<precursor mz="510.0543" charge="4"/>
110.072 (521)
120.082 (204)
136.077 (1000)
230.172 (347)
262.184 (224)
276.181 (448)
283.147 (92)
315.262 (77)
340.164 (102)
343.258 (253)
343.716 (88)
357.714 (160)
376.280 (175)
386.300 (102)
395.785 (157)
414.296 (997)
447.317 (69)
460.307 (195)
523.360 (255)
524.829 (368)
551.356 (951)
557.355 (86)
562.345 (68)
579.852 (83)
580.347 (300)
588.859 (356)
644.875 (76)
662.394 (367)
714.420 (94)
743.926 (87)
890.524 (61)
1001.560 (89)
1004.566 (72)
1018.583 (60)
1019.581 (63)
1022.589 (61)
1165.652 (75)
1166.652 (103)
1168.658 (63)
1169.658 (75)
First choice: (tmt)-LAHYFQEEGK(tmt)K(tmt) 99%
Error: +10.7 ppm | Matched intensity: 83% | Source protein: Signal recognition particle receptor FtsY (ftsY, B8FRM3) | Measured neutral mass: 2036.188 Da | Stretches of unproven order: G9-K10
Annotation: 110.072: imm H; 120.082: imm F; 136.077: imm Y; 230.172: intact tag; 276.181: b_3++; 315.262: a_1+; 343.258: b_1+; 357.714: b_4++; 376.280: y_1+; 386.300: a_2+; 395.785: y_3++; 414.296: b_2+; 460.307: y_4++; 523.360: a_3+; 524.829: y_5++; 551.356: b_3+; 579.852: y_6-H2O++; 580.347: y_6-NH3++; 588.859: y_6++; 662.394: y_7++; 714.420: b_4+; 743.926: y_8++

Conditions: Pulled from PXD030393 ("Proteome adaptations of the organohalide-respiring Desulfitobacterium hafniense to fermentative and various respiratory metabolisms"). Sample: Desulfitobacterium hafniense DCB-2. Recorded for this sample: strain: DCB-2; material: cells; extract: OFF-Gel peptide fraction; fraction: 09. Proteolytic enzyme: trypsin. The measurements used Orbitrap Fusion Lumos as the mass spectrometer and HCD for fragmentation.